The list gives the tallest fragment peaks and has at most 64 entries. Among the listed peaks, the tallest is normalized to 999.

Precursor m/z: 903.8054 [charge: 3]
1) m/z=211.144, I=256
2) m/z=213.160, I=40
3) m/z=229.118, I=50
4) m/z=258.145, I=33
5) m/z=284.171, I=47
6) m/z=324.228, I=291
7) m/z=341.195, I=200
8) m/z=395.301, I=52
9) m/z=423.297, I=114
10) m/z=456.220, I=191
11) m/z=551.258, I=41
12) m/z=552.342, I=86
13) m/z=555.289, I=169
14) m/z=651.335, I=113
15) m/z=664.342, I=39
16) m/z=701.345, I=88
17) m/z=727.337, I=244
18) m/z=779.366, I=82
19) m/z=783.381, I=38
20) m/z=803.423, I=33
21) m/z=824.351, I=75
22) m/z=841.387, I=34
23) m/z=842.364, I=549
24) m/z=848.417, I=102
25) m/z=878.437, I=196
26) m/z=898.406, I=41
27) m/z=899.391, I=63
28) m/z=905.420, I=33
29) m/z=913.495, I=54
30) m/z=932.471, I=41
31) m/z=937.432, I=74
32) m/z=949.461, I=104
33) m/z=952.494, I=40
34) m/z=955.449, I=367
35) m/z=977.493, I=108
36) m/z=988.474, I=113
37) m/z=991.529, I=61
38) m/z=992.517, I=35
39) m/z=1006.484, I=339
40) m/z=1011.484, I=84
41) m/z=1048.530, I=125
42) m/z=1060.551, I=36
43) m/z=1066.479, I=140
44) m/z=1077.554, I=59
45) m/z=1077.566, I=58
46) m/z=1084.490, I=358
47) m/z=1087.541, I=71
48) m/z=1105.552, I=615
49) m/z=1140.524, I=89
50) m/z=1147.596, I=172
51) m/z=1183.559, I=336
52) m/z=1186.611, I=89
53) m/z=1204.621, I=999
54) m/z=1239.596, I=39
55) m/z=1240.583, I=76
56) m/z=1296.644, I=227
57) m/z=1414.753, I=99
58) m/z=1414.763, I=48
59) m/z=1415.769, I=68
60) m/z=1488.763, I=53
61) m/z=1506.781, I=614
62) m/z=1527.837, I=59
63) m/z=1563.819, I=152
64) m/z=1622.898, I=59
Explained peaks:
y2+ 284.17
y3+ 341.20
y8+ 841.39
b6+ 701.35
b7+ 848.42
b8+ 949.46
b9+ 1006.48
b10+ 1105.55
b11+ 1204.62
b12++ 651.34
b13+ 1414.75
b14+ 1527.84
y8-NH3+ 824.35
y9-NH3+ 937.43
y10-NH3+ 1066.48
y14-NH3+ 1488.76
b9-H2O+ 988.47
b10-H2O+ 1087.54
b11-H2O+ 1186.61
a10+ 1077.55
int TGV 258.15
int PIL 324.23
int VPIL 423.30
int PILVE 552.34
Best match: SKGE(+57.02)ELFTGVVPILVELDGDVNGHK
Match probability: 0.25
Also possible: SKGEE(+57.02)LFTGVVPILVELDGDVNGHK, 0.25; SK(+57.02)GEELFTGVVPILVELDGDVNGHK, 0.10; (+57.02)-SKGEELFTGVVPILVELDGDVNGHK, 0.10
The site of the modification is ambiguous.
Measured neutral mass: 2708.394 Da

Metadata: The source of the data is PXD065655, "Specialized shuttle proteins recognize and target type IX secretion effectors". The sample was prepared from Flavobacterium johnsoniae. Sample details: strain: CJ1827 (streptomycin-resistant derivative of ATCC 17061); material: cell lysate; medium: Casitone Yeast Extract (CYE); extract: anti-GFP co-immunoprecipitation after DSSO cross-linking. Digestion was done with trypsin. The mass spectrometer was Q Exactive Plus. Peaks come from MaxQuant's processed lists, in which most multiply charged fragments are given as 1+.